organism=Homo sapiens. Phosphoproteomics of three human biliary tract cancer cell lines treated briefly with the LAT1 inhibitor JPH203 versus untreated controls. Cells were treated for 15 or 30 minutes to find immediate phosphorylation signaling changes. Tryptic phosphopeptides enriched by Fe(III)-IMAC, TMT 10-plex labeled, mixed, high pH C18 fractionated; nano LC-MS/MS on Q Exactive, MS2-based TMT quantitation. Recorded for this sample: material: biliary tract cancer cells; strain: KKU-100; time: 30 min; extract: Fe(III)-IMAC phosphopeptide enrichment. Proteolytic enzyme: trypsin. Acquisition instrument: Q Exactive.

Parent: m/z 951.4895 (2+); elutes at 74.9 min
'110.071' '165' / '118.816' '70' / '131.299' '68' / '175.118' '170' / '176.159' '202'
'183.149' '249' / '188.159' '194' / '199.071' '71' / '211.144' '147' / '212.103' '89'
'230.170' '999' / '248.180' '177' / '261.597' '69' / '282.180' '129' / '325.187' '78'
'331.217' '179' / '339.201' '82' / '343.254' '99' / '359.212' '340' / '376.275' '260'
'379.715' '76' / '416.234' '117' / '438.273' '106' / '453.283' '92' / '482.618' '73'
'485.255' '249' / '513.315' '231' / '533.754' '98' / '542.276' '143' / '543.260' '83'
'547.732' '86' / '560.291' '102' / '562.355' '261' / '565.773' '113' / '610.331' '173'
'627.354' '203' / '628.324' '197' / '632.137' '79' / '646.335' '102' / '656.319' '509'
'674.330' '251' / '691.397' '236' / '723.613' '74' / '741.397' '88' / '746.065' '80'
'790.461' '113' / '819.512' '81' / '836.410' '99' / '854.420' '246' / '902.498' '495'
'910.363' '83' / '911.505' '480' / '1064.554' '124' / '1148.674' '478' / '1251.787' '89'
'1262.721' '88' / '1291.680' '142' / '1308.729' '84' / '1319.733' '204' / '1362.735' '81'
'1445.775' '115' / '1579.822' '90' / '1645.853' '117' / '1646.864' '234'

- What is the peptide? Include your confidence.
  [+229.1629]-EGS[+79.9663]GNPTPLINPLAGR
Chance of being right: 0.95

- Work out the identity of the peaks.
  230.170 = cleaved tag; 656.319 = b5-H3PO4; 902.498 = prec-H3PO4^2; 1148.674 = y11; 359.212 = b1; 485.255 = b3-H3PO4; 854.420 = b7-H3PO4; 513.315 = y5; 1319.733 = y13; 627.354 = y6; 331.217 = a1; 610.331 = y6-NH3; 175.118 = y1; 542.276 = b4-H3PO4; 1291.680 = b11-H3PO4; 282.180 = PLA internal; 1064.554 = b9-H3PO4; 416.234 = b2; 1445.775 = y15-H3PO4; 438.273 = PLIN internal; 1262.721 = y12; 339.201 = PLAG internal; 325.187 = INP internal